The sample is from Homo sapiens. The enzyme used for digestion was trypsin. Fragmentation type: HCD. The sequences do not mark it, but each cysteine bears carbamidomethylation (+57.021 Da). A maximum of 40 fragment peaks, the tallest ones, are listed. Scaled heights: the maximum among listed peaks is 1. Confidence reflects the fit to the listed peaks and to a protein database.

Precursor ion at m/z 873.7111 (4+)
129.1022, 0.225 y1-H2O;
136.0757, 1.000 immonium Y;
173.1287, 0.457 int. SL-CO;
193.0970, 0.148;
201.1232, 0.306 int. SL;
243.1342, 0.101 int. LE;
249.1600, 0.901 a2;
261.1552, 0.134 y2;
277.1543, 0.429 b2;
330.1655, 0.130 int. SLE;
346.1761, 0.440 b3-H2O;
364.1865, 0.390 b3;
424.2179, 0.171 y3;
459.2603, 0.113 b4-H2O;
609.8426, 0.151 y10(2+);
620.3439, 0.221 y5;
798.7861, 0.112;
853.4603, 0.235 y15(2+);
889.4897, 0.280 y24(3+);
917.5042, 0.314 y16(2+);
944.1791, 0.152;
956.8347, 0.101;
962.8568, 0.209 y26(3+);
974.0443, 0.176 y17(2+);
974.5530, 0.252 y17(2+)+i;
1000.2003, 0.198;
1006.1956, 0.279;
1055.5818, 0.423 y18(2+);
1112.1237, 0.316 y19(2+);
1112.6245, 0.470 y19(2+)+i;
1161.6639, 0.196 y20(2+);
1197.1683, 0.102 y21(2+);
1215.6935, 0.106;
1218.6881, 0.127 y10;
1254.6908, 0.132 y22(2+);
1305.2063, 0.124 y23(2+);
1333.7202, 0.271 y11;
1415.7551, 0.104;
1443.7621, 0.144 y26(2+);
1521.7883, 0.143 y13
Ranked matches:
1) LYSLEGYGTDAVIYIKALSTDSIERLPVYNK - 0.99
Elemental formula: C160H251N37O50
Share of listed intensity explained: 88%
Protein match: [Pyruvate dehydrogenase (acetyl-transferring)] kinase isozyme 1, mitochondrial (PDK1, Q15118)
Species: Homo sapiens
Precursor neutral mass: 3490.815 Da
Residues whose order the peaks leave open: L1-Y2, L4-E5, G6-Y7, A17-L18, S19-T20, S22-L26, P27-V28, N30-K31